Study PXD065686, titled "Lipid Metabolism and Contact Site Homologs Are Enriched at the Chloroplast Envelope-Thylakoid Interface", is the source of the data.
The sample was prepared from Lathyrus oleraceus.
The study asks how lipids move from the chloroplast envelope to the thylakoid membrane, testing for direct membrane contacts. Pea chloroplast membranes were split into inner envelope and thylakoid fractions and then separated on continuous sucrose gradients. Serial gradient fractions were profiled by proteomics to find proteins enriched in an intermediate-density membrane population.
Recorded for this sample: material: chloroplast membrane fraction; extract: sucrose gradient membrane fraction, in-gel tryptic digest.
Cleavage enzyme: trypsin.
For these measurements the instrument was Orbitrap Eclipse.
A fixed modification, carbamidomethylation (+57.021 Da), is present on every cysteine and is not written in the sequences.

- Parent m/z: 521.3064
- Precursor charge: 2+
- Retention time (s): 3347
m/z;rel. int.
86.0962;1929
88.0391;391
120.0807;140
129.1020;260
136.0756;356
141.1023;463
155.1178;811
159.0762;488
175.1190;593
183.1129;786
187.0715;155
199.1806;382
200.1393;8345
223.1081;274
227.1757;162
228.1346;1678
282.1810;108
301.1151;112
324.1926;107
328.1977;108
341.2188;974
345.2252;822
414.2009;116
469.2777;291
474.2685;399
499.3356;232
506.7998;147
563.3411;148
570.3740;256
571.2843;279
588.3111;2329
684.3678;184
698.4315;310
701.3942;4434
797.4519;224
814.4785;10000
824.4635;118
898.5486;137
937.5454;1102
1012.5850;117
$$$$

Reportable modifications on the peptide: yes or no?
No, none.

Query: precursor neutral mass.
1040.598 Da, i.e. (m/z − 1.00728) × 2.

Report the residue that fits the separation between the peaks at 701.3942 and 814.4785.
A difference of 113.0843 is observed; it matches leucine or isoleucine (L/I), residue mass 113.0841.

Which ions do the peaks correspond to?
- 175.1190: y1 +R
- 345.2252: y3 +GI
- 474.2685: y4 +E
- 588.3111: y5 +N
- 701.3942: y6 +L
- 814.4785: y7 +L
- 228.1346: b2 +NI
- 341.2188: b3 +L
- 328.1977: y3-NH3
- 571.2843: y5-NH3
- 684.3678: y6-NH3
- 797.4519: y7-NH3
- 324.1926: b3-NH3
- 200.1393: a2
- 199.1806: IL-CO internal
- 227.1757: IL internal
- 301.1151: NEG internal
- 414.2009: LNEG internal
- 86.0962: immonium L/I

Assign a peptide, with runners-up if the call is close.
1. NILLNEGIR [0.99]
Apparently also in the isolation window: DASYLNSLQAPVKR (3+), giving b2 187.0715, y4 499.3356, y5 570.3740, y6 698.4315, y8 898.5486, y9 1012.5850